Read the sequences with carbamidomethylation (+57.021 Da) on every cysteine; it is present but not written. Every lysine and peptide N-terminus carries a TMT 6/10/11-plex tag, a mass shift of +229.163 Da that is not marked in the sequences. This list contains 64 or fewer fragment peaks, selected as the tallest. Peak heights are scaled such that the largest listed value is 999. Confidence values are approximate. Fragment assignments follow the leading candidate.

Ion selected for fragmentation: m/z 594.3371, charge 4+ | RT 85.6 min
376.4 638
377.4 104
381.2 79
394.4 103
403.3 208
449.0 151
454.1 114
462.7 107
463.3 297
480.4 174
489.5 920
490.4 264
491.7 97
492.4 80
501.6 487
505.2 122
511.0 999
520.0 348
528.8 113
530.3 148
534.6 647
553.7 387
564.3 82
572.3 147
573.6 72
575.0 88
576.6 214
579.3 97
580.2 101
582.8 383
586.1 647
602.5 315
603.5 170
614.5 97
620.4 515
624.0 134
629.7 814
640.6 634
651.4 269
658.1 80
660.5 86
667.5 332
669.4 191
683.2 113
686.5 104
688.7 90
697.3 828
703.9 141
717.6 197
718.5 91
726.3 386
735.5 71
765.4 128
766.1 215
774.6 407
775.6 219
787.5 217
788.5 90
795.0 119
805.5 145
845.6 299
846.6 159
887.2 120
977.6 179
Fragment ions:
376.4: y1
489.5: y2
602.5: y3
717.6: y4
774.6: y5
845.6: y6
726.3: y11++
572.3: b3
686.5: b4
787.5: b5
520.0: b7++
576.6: b8++
640.6: b9++
697.3: b10++
765.4: b11++
534.6: b12+++
553.7: b13+++
887.2: b14++
629.7: b15+++
669.4: b4-NH3 or y10++
377.4: y1 isotope
490.4: y2 isotope
718.5: y4 isotope
775.6: y5 isotope
788.5: b5 isotope
846.6: y6 isotope
Candidate peptides: {"VNENTHNLQIHAGDILK": "high"}
Mods: only the fixed ones
Molecular formula: C98[13C]8H174N28[15N]2O31
Monoisotopic mass: 2373.3170 Da
Intensity explained: 54%
Bonds covered: 14 of 16
Protein: Archaemetzincin-2 (AMZ2, Q86W34)
Location: 141-157
Species: Homo sapiens

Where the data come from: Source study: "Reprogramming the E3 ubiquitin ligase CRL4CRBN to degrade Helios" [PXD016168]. Species of origin: Homo sapiens. Sample details: run type: fraction series; strain: Jurkat; material: cells; health: T-cell acute lymphoblastic leukemia cell line; time: 4 hours; tmt channels: vehicle (DMSO) x3, ALV1 1 µM, ALV2 1 µM; fraction: 12. Protease used: trypsin. MS/MS on Orbitrap Fusion Lumos, fragmentation by CID. Fragment m/z values are accurate only to about 0.5.